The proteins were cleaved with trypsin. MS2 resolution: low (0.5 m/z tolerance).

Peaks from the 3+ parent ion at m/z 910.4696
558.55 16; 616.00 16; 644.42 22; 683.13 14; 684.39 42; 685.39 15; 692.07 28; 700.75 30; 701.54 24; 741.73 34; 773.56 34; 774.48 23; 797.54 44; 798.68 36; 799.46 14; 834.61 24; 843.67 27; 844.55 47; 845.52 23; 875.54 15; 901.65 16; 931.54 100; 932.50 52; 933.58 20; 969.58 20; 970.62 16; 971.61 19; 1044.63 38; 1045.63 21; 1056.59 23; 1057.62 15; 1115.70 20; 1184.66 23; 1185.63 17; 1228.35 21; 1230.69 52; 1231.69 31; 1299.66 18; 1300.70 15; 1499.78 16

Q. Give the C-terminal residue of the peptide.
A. Lysine (K)

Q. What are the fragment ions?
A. 644.42 is y6; 844.55 is y8; 931.54 is y9; 1044.63 is y10; 1115.70 is y11; 558.55 is y11²⁺; 1230.69 is y12; 616.00 is y12²⁺; 683.13 is y20³⁺; 684.39 is b6; 797.54 is b7; 969.58 is b9; 1056.59 is b10; 1184.66 is b11; 1299.66 is b12; 700.75 is b13²⁺; 1499.78 is b14; 843.67 is b16²⁺; 1228.35 is b24²⁺; 692.07 is b13-H2O²⁺; 834.61 is b16-H2O²⁺; 773.56 is y7 or y15²⁺; 685.39 is b6 M+1; 845.52 is y8 M+1; 932.50 is y9 M+1; 970.62 is b9 M+1; 1045.63 is y10 M+1; 1057.62 is b10 M+1; 1185.63 is b11 M+1; 1231.69 is y12 M+1; 1300.70 is b12 M+1

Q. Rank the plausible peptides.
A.
* [+42.0106]-ATEALRIDGSQDTVDALSAEAANLKK - almost certain

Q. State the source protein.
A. Guanine nucleotide-binding protein subunit beta-5 (CGI_10024781, K1RF07), residues 2 to 27 (shared; other genes: 1).

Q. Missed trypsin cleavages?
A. Number missed: 2, directly after R6 and K25.

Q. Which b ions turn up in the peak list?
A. b6, b7, b9, b10, b11, b12, b13, b14, b16 and b24.

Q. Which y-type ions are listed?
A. y6, y8, y9, y10, y11, y12 and y20.